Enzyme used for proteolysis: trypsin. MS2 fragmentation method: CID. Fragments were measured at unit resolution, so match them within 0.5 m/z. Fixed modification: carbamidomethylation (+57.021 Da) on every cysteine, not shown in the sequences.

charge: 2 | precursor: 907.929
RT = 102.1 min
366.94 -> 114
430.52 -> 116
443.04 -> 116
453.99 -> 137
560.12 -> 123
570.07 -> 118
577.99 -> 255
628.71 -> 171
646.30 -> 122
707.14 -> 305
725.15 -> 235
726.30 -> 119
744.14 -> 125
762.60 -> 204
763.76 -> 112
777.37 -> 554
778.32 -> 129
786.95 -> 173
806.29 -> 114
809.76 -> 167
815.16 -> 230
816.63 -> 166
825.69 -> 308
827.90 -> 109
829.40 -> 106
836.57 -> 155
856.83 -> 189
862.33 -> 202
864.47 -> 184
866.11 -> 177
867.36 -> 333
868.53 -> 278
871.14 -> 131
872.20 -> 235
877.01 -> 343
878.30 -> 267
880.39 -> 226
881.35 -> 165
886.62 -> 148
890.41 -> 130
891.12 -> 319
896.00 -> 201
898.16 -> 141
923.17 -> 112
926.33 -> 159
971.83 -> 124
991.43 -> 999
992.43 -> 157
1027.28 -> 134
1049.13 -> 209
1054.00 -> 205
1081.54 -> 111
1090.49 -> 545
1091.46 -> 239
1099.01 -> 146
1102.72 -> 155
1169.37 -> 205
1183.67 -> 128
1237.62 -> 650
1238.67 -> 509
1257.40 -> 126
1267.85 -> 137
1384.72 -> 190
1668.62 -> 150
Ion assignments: 560.12 = b5-H2O, 577.99 = b5, 646.30 = y6, 707.14 = b6-H2O, 725.15 = b6, 726.30 = b6 isotope, 777.37 = y7, 778.32 = y7 isotope, 806.29 = b7-H2O, 991.43 = y9, 992.43 = y9 isotope, 1090.49 = y10, 1091.46 = y10 isotope, 1169.37 = b10, 1237.62 = y11, 1238.67 = y11 isotope, 1384.72 = y12, 1668.62 = b15
Proposed peptides:
* EDADFFVDVMDIALSK 90%
PTMs: none | Elemental formula: C81H123N17O28S | Calculated monoisotopic mass: 1813.8444 Da | Backbone bonds with an ion: 7 of 15 | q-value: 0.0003 | Order not fixed by the main ion series: E1-D4, D8-V9, D11-S15